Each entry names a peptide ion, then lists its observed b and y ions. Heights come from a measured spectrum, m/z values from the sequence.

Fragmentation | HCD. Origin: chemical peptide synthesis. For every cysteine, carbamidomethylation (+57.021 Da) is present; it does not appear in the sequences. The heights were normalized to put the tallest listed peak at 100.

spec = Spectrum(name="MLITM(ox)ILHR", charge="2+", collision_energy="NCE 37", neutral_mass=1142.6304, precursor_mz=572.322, ions=[(175.119, 100, "y1"), (245.132, 91, "b2"), (312.178, 35, "y2"), (343.194, 7, "y5++"), (358.216, 7, "b3"), (393.718, 26, "y6++"), (425.262, 35, "y3"), (450.260, 10, "y7++"), (506.802, 4, "y8++"), (538.346, 34, "y4"), (685.381, 18, "y5"), (786.429, 68, "y6"), (899.513, 35, "y7"), (1012.597, 5, "y8")])

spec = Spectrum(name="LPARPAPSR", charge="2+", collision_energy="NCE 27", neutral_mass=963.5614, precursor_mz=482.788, ions=[(175.119, 77, "y1"), (211.144, 10, "b2"), (359.204, 12, "y3"), (377.720, 13, "y7++"), (426.246, 30, "y8++"), (438.282, 53, "b4"), (527.294, 100, "y5"), (606.372, 14, "b6"), (790.457, 56, "b8")])

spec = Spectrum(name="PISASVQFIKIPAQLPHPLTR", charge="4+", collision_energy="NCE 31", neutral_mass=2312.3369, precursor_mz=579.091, ions=[(175.119, 4, "y1"), (211.144, 37, "b2"), (298.176, 7, "b3"), (312.185, 5, "y5++"), (360.711, 22, "y6++"), (369.213, 3, "b4"), (377.221, 2, "y10+++"), (389.251, 2, "y3"), (417.253, 3, "y7++"), (456.245, 4, "b5"), (457.614, 2, "y12+++"), (481.283, 2, "y8++"), (486.303, 34, "y4"), (516.801, 3, "y9++"), (536.313, 2, "b10++"), (555.314, 3, "b6"), (565.327, 55, "y10++"), (587.017, 6, "y15+++"), (592.856, 3, "b11++"), (620.040, 6, "y16+++"), (621.870, 17, "y11++"), (623.362, 8, "y5"), (649.051, 19, "y17+++"), (672.730, 15, "y18+++"), (676.900, 2, "b13++"), (683.372, 9, "b7"), (685.917, 18, "y12++"), (701.741, 100, "y19+++"), (720.415, 63, "y6"), (739.435, 17, "y20+++"), (740.930, 4, "b14++"), (742.459, 10, "y13++"), (815.993, 10, "y14++"), (830.441, 6, "b8"), (833.499, 9, "y7"), (880.023, 15, "y15++"), (929.557, 3, "y16++"), (943.525, 5, "b9"), (961.558, 4, "y8"), (973.073, 5, "y17++"), (1052.107, 2, "y19++"), (1129.648, 18, "y10")])

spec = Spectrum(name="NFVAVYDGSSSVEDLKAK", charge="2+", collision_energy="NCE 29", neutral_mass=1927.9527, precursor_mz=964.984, ions=[(262.119, 51, "b2"), (346.245, 6, "y3"), (361.187, 63, "b3"), (432.224, 65, "b4"), (459.329, 8, "y4"), (531.293, 19, "b5"), (699.841, 9, "y13++"), (703.398, 12, "y6"), (784.894, 13, "y15++"), (834.428, 17, "y16++"), (889.499, 8, "y8"), (976.531, 11, "y9"), (1063.563, 6, "y10"), (1120.584, 40, "y11"), (1235.611, 47, "y12"), (1398.675, 100, "y13"), (1497.743, 44, "y14"), (1568.780, 45, "y15"), (1667.849, 9, "y16")])

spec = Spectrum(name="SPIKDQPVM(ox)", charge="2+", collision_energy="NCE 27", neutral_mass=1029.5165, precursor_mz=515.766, ions=[(166.053, 100, "y1"), (185.092, 15, "b2"), (265.122, 10, "y2"), (298.176, 9, "b3"), (335.182, 4, "b6++"), (362.174, 37, "y3"), (383.708, 39, "b7++"), (423.723, 2, "y7++"), (426.271, 5, "b4"), (433.243, 11, "b8++"), (472.250, 40, "y8++"), (490.233, 2, "y4"), (541.298, 6, "b5"), (605.260, 1, "y5"), (669.357, 44, "b6"), (733.355, 18, "y6"), (766.409, 4, "b7"), (846.439, 15, "y7"), (865.478, 37, "b8"), (943.492, 1, "y8")])

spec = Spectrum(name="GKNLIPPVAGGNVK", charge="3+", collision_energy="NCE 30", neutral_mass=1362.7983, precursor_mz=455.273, ions=[(147.113, 36, "y1"), (186.124, 11, "b2"), (246.181, 4, "y2"), (273.156, 3, "y6++"), (300.167, 11, "b3"), (312.197, 30, "b6++"), (360.724, 17, "b7++"), (371.216, 31, "y8++"), (413.251, 21, "b4"), (417.246, 4, "y4"), (419.743, 80, "y9++"), (474.267, 38, "y5"), (526.335, 35, "b5"), (545.304, 100, "y6"), (623.388, 21, "b6"), (644.373, 27, "y7"), (741.425, 60, "y8"), (838.478, 18, "y9")])

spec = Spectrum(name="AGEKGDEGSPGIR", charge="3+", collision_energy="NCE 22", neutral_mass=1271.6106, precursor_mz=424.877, ions=[(129.066, 3, "b2"), (175.119, 2, "y1"), (221.642, 84, "y4++"), (258.108, 1, "b3"), (265.158, 6, "y5++"), (279.630, 1, "b6++"), (288.203, 1, "y2"), (293.669, 1, "y6++"), (344.151, 7, "b7++"), (345.224, 13, "y3"), (372.662, 8, "b8++"), (386.203, 1, "b4"), (416.178, 12, "b9++"), (442.277, 100, "y4"), (444.215, 1, "y9++"), (464.704, 1, "b10++"), (493.215, 1, "b11++"), (508.262, 2, "y10++"), (529.309, 5, "y5"), (558.252, 5, "b6"), (572.783, 4, "y11++"), (586.331, 6, "y6"), (601.294, 11, "y12++"), (687.294, 5, "b7"), (715.373, 1, "y7"), (744.316, 26, "b8"), (831.348, 14, "b9"), (887.422, 1, "y9")])

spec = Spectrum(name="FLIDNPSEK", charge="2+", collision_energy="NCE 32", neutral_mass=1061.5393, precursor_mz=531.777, ions=[(147.113, 2, "y1"), (261.160, 35, "b2"), (276.155, 2, "y2"), (363.187, 3, "y3"), (374.244, 1, "b3"), (401.701, 1, "y7++"), (458.243, 1, "y8++"), (460.240, 30, "y4"), (489.271, 1, "b4"), (574.283, 25, "y5"), (689.310, 44, "y6"), (802.394, 100, "y7"), (915.478, 15, "y8")])

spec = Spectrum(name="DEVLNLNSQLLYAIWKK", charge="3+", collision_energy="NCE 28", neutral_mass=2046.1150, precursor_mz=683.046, ions=[(147.113, 3, "y1"), (245.077, 100, "b2"), (275.208, 6, "y2"), (323.208, 1, "y5++"), (344.145, 36, "b3"), (404.739, 1, "y6++"), (457.229, 4, "b4"), (461.281, 14, "y7++"), (461.287, 14, "y3"), (517.823, 1, "y8++"), (571.272, 1, "b5"), (574.371, 6, "y4"), (581.853, 1, "y9++"), (625.369, 5, "y10++"), (645.408, 9, "y5"), (682.390, 18, "y11++"), (684.356, 2, "b6"), (738.932, 20, "y12++"), (795.954, 50, "y13++"), (808.472, 15, "y6"), (852.496, 62, "y14++"), (902.030, 26, "y15++"), (921.556, 13, "y7"), (1034.640, 9, "y8"), (1162.698, 4, "y9"), (1249.730, 9, "y10"), (1363.773, 10, "y11"), (1476.857, 1, "y12"), (1590.900, 1, "y13")])

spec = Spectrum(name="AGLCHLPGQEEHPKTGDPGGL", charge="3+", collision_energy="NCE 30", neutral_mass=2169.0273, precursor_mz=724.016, ions=[(129.066, 2, "b2"), (132.102, 21, "y1"), (189.123, 24, "y2"), (242.150, 10, "b3"), (246.145, 6, "y3"), (343.198, 93, "y4"), (402.181, 7, "b4"), (467.732, 3, "b9++"), (515.246, 6, "y6"), (532.253, 5, "b10++"), (539.240, 43, "b5"), (616.294, 4, "y7"), (652.324, 100, "b6"), (665.304, 10, "b12++"), (711.336, 12, "y14++"), (713.830, 6, "b13++"), (759.863, 15, "y15++"), (816.405, 5, "y16++"), (841.441, 37, "y9"), (884.934, 3, "y17++"), (914.426, 21, "b17++"), (934.456, 6, "b9"), (1021.492, 5, "y19++"), (1063.499, 7, "b10"), (1192.542, 9, "b11"), (1329.600, 6, "b12")])

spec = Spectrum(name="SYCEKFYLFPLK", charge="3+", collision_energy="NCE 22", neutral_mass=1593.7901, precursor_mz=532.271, ions=[(147.113, 2, "y1"), (179.128, 1, "y3++"), (251.103, 18, "b2"), (252.663, 2, "y4++"), (260.197, 1, "y2"), (309.205, 2, "y5++"), (334.639, 1, "b5++"), (357.250, 12, "y3"), (390.736, 3, "y6++"), (408.173, 2, "b6++"), (411.133, 3, "b3"), (464.271, 1, "y7++"), (489.705, 3, "b7++"), (504.318, 15, "y4"), (528.318, 2, "y8++"), (540.176, 2, "b4"), (546.247, 2, "b8++"), (592.839, 8, "y9++"), (617.402, 13, "y5"), (619.781, 1, "b9++"), (668.271, 2, "b5"), (672.855, 100, "y10++"), (754.386, 5, "y11++"), (780.465, 4, "y6"), (815.339, 4, "b6"), (927.534, 2, "y7"), (978.403, 3, "b7"), (1055.629, 1, "y8"), (1091.487, 2, "b8"), (1238.555, 1, "b9")])